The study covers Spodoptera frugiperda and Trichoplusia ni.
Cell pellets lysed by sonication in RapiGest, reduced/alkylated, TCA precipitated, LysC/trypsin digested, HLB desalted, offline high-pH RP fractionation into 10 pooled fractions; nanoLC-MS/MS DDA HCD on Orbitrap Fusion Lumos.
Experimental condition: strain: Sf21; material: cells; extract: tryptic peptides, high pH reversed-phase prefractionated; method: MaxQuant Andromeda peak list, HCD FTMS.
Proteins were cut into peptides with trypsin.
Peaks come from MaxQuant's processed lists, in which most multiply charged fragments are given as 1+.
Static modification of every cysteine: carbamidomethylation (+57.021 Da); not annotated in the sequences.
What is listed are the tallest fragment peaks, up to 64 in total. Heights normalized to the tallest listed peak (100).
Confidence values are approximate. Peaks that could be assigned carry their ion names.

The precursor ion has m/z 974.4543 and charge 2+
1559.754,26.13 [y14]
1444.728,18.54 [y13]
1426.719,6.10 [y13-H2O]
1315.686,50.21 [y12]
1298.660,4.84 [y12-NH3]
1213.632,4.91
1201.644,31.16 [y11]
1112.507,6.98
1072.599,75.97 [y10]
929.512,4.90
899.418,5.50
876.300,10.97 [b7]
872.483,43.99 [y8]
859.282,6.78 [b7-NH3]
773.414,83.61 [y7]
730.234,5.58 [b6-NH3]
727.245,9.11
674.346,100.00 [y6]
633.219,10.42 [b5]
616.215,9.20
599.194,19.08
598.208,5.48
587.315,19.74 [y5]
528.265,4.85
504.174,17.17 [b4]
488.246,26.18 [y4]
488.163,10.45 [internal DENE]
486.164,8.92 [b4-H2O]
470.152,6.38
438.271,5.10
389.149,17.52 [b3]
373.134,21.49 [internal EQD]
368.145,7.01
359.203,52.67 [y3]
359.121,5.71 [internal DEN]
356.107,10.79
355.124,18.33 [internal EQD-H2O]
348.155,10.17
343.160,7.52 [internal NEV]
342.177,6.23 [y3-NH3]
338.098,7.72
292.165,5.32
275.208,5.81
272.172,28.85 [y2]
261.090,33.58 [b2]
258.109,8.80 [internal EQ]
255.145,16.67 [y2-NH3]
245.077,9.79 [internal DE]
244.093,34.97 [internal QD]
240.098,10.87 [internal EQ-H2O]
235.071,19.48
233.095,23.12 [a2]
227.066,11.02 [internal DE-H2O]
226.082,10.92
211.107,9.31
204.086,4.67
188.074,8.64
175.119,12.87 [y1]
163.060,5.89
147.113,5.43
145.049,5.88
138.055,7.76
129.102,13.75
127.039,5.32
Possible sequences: {"MEQDENEVTVVSVESPR": "99%"}
Modifications: none; Elemental formula: C79H130N22O33S; Share of listed intensity explained: 80%; Bond coverage: 14 of 16; Source protein: Exosome complex component CSL4 (LOC118270363, A0A2H1VMY6); Residues: 49-65; Neutral mass: 1946.894 Da; Residues whose order the peaks leave open: M1-E2, V8-T9